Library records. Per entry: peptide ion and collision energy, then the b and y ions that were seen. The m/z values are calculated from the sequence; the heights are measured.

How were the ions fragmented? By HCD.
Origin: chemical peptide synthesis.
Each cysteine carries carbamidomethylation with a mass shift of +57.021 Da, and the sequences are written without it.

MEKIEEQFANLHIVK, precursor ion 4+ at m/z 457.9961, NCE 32
147.113 86 y1
246.181 54 y2
248.666 19 y4^2
261.090 20 b2
305.208 12 y5^2
316.160 2 b5^2
359.265 47 y3
362.229 26 y6^2
380.681 6 b6^2
389.185 19 b3
397.748 51 y7^2
444.710 7 b7^2
471.282 45 y8^2
496.324 81 y4
502.269 18 b4
523.631 7 y13^3
535.311 4 y9^2
566.646 3 y14^3
599.833 3 y10^2
609.408 44 y5
610.784 2 b10^2
631.312 14 b5
664.354 6 y11^2
667.326 3 b11^2
720.896 6 y12^2
723.451 100 y6
760.355 12 b6
794.488 81 y7
888.413 7 b7
941.557 32 y8
1069.615 5 y9
1198.658 4 y10

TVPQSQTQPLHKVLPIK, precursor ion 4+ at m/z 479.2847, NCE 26
147.113 4 y1
201.123 17 b2
260.197 1 y2
298.176 1 b3
348.902 1 y9^3
357.250 4 y3
417.782 3 y7^2
426.235 1 b4
470.334 1 y4
474.324 1 y8^2
522.850 24 y9^2
539.654 1 y14^3
569.402 2 y5
572.005 100 y15^3
586.879 1 y10^2
637.403 9 y11^2
641.325 1 b6
697.497 2 y6
701.432 1 y12^2
744.948 15 y13^2
808.978 3 y14^2
834.556 2 y7
947.640 1 y8
1044.693 3 y9

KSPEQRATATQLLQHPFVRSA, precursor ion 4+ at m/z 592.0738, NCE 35
157.097 3 b3^2
177.087 3 y2
216.134 9 b2
333.188 3 y3
338.692 16 y6^2
407.222 13 y7^2
432.257 5 y4
471.251 3 y8^2
485.259 3 b9^2
527.793 3 y9^2
547.302 3 y15^3
579.325 11 y5
584.335 3 y10^2
599.812 12 b11^2
642.022 4 y17^3
656.354 14 b12^2
676.378 100 y6
712.896 8 b13^2
717.387 37 y19^3
734.407 8 y13^2
746.398 19 y20^3
813.437 24 y7
941.495 17 y8
1054.579 8 y9

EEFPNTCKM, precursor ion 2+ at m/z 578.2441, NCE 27
150.058 5 y1
259.092 39 b2
278.153 6 y2
375.667 59 y6^2
406.161 4 b3
438.184 7 y3
449.202 26 y7^2
539.232 9 y4
653.275 13 y5
750.327 100 y6
897.396 31 y7
1026.438 2 y8

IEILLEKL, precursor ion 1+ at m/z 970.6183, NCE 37
243.134 100 b2
260.197 11 y2
356.218 60 b3
389.239 3 y3
469.302 11 b4

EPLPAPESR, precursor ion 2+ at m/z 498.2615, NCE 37
175.119 8 y1
227.103 12 b2
244.627 17 y4^2
262.151 33 y2
280.145 1 y5^2
328.672 15 y6^2
340.187 1 b3
385.214 1 y7^2
391.194 2 y3
437.239 1 b4
488.246 80 y4
508.277 1 b5
559.283 23 y5
656.336 100 y6
769.420 10 y7
866.473 1 y8